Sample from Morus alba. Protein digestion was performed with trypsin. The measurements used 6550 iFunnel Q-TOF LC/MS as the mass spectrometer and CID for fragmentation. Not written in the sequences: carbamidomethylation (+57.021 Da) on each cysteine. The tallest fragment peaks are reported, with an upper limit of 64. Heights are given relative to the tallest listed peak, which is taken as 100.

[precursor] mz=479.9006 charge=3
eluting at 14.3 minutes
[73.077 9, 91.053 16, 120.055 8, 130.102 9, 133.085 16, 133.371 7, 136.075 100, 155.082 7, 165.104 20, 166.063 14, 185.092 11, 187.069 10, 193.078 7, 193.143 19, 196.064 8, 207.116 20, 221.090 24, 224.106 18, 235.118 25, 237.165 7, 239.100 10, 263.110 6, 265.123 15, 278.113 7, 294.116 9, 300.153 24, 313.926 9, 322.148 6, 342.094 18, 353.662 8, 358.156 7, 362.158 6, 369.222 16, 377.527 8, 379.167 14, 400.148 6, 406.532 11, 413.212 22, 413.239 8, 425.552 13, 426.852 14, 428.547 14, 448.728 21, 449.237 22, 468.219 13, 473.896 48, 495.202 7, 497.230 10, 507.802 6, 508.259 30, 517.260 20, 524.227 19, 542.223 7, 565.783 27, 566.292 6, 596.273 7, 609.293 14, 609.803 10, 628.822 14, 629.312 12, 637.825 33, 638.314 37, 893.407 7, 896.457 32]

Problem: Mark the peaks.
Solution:
  207.116 y3^2
  629.312 y5
  896.457 y8
  448.728 y8^2
  517.260 y9^2
  565.783 y10^2
  377.527 y10^3
  609.293 y11^2
  637.825 y12^2
  221.090 b2
  508.259 y9-H2O^2
  628.822 y12-H2O^2
  524.227 b5-H2O
  473.896 precursor-H2O^3
  185.092 internal-SP
  235.118 internal-PH
  322.148 internal-SPH
  136.075 imm. Y

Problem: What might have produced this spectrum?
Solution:
1. YGSPHPAVTDHTR, confident, 99%